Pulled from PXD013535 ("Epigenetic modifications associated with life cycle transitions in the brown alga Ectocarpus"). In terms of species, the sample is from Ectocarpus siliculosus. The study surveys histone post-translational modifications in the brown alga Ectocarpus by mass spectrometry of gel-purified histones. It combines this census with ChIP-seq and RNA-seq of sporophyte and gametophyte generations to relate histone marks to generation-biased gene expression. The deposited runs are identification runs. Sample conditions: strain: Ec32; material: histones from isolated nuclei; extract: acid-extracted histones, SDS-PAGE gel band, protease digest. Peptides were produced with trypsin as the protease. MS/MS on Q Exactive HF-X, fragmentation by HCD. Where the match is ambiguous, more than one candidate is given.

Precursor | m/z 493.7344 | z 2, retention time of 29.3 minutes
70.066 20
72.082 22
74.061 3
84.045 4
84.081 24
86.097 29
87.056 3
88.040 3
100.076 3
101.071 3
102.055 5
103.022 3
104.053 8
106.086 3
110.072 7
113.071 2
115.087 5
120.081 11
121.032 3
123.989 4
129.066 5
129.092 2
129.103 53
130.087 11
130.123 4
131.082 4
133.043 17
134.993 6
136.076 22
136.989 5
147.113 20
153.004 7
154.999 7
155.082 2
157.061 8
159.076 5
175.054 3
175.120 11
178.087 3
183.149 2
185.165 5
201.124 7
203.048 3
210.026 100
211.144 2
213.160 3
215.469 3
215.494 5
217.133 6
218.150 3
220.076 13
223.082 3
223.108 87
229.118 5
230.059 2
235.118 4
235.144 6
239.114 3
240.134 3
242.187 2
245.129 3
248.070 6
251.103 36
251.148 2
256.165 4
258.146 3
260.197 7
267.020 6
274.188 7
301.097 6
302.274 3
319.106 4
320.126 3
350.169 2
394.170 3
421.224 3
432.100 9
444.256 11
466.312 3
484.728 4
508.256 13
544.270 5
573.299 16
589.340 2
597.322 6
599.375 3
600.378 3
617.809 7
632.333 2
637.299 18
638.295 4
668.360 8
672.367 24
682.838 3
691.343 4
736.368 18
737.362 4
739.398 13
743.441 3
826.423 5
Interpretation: C[Carbamidomethyl]SAASSYLK
Est. probability: 99%
Molecular formula: C41H67N11O15S
Calculated monoisotopic mass: 985.4539 Da
Matched intensity: 28%
Protein: Glucose-methanol-choline oxidoreductase N-terminal domain-containing protein (Esi_0003_0214, D7FW40)
Protein positions: 251-259
Taxon: Ectocarpus siliculosus
Measured neutral mass: 985.454 Da
Order not fixed by the main ion series: S5-Y7
Ions assigned: 147.113 = y1, 260.197 = y2, 597.322 = y5, 668.360 = y6, 739.398 = y7, 826.423 = y8, 248.070 = b2, 319.106 = b3, 129.103 = y1-H2O, 130.087 = y1-NH3, 242.187 = y2-H2O, 230.059 = b2-H2O, 301.097 = b3-H2O, 133.043 = a1, 220.076 = a2, 484.728 = p-H2O^2+, 84.081 = K-NH3 immonium, 86.097 = L/I immonium, 136.076 = Y immonium